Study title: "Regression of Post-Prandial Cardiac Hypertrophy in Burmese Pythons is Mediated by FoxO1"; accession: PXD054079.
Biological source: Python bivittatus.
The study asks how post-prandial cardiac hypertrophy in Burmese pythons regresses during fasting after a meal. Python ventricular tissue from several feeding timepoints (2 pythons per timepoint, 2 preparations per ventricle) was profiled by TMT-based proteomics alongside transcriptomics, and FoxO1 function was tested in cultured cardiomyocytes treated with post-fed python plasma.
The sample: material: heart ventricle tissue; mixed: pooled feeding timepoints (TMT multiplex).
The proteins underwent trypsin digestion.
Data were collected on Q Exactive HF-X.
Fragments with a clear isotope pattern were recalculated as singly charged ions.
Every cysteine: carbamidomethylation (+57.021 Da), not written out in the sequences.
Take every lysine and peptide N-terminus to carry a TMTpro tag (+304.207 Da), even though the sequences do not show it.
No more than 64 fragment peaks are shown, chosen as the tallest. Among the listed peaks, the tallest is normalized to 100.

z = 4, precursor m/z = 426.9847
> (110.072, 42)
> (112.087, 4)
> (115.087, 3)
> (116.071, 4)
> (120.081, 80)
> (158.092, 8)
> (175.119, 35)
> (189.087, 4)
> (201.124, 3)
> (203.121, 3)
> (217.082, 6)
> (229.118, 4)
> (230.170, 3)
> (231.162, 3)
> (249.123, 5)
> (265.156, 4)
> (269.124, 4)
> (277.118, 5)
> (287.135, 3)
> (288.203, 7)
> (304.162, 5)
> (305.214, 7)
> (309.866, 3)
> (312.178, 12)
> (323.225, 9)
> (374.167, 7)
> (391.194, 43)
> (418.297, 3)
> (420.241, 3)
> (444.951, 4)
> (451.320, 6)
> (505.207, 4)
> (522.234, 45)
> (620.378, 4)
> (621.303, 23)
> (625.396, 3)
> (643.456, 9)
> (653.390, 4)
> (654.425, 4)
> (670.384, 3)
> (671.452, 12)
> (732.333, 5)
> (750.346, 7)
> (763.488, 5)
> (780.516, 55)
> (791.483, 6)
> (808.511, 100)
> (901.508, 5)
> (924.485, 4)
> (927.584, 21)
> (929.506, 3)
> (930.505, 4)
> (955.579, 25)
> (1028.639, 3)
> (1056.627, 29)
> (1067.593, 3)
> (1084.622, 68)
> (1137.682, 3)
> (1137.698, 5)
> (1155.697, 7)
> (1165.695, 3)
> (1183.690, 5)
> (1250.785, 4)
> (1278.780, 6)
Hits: {"RPLHFEVMSER": "high, 99%"}
Mods: only the fixed ones
Error: -0.3 ppm
Backbone bonds with an ion: 9 of 10
Protein: 5-aminolevulinate synthase (ALAS1, A0A9F5ILI2)
Species: Python bivittatus
Peak labels:
- Imm-H, 110.07
- Imm-R-NH3, 112.09
- Imm-F, 120.08
- y1-NH3, 158.09
- y1, 175.12
- int(SE-CO), 189.09
- int(EV-CO), 201.12
- int(SE), 217.08
- int(EV), 229.12
- b1^2+, 231.16
- int(FE-CO), 249.12
- int(FE), 277.12
- y2-NH3, 287.14
- y2, 304.16
- tag ion, 305.21
- y3-NH3, 374.17
- y3, 391.19
- y4-NH3, 505.21
- y4, 522.23
- y5, 621.30
- a3, 643.46
- b3-NH3, 654.43
- b3, 671.45
- y6-H2O, 732.33
- y6, 750.35
- a4, 780.52
- b4-NH3, 791.48
- b4, 808.51
- a5, 927.58
- b5, 955.58
- a6, 1056.63
- b6-NH3, 1067.59
- b6, 1084.62
- a7, 1155.70
- b7, 1183.69